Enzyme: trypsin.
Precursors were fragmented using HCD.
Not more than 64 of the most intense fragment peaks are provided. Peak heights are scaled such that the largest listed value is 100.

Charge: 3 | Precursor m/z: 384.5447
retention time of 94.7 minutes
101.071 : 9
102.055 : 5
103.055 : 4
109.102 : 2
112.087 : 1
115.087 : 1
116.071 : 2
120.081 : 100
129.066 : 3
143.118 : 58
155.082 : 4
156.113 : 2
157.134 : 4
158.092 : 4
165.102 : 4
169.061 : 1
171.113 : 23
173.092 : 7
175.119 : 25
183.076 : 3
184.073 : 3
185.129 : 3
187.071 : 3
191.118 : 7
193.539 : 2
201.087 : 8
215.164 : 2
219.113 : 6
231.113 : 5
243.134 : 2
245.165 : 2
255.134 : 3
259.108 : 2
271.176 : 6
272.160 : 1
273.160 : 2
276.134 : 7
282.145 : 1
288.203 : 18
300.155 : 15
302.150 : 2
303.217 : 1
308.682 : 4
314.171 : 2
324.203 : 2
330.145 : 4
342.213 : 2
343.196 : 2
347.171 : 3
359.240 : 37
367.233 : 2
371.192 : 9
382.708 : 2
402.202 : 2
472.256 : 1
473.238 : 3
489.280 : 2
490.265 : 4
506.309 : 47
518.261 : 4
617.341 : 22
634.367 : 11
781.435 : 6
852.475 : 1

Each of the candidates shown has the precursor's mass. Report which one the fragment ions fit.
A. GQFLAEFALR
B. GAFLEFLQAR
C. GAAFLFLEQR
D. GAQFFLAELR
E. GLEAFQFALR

Chosen: E (GLEAFQFALR).

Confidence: very high, 99%
Ion assignments: 101.071 (Imm-Q), 102.055 (Imm-E), 112.087 (Imm-R-NH3), 120.081 (Imm-F), 143.118 (a2), 157.134 (AL-CO internal), 158.092 (y1-NH3), 171.113 (b2), 173.092 (EA-CO internal), 175.119 (y1), 183.076 (EA-H2O internal), 185.129 (AL internal), 191.118 (AF-CO internal), 201.087 (EA internal), 219.113 (AF internal), 243.134 (LE internal), 271.176 (y2-NH3), 272.160 (a3), 276.134 (FQ internal), 282.145 (b3-H2O), 288.203 (y2), 300.155 (b3), 314.171 (LEA internal), 342.213 (y3-NH3), 343.196 (a4), 347.171 (AFQ internal), 359.240 (y3), 371.192 (b4), 382.708 (y6-NH3(2+)), 489.280 (y4-NH3), 490.265 (a5), 506.309 (y4), 518.261 (b5), 617.341 (y5-NH3), 634.367 (y5), 781.435 (y6), 852.475 (y7)